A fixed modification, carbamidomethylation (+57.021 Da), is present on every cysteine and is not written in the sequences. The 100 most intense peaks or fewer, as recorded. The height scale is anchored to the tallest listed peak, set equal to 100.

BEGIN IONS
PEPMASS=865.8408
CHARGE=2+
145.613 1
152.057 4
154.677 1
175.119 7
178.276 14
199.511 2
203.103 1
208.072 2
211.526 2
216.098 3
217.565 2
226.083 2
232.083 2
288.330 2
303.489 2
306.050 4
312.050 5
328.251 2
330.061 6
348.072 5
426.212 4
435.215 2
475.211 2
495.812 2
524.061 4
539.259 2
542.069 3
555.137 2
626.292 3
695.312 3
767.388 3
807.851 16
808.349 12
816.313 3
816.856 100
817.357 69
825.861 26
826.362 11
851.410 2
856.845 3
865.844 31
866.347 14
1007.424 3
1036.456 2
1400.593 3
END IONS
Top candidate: no reliable match
Measured neutral mass: 1729.667 Da

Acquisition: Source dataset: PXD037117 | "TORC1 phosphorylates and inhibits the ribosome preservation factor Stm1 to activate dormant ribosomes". Species in the dataset: Saccharomyces cerevisiae and Homo sapiens. Sample details: extract: phosphopeptides (Fe(III)-IMAC enrichment). Acquisition was done on Orbitrap Fusion Lumos.